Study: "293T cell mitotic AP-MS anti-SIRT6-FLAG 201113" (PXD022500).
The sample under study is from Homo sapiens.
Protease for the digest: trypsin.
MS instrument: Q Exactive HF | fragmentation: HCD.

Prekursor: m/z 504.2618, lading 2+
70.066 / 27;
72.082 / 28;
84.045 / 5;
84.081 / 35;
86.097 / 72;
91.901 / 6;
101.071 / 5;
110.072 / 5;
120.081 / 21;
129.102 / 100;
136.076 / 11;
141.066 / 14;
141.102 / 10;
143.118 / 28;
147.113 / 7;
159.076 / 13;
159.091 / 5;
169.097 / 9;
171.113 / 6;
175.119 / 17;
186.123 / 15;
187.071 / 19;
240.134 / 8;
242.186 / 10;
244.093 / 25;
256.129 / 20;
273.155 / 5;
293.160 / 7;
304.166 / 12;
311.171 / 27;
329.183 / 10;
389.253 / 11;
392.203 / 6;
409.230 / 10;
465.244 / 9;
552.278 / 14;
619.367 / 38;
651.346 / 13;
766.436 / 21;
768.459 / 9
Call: ADGIVSK[+57.0215]NF
P(correct): 70%
Measured neutral mass: 1006.509 Da
Identified fragments:
86.097: Imm-L/I
72.082: Imm-V
244.093: b3
120.081: Imm-F
187.071: b2
552.278: y4
651.346: y5
159.076: a2
465.244: y3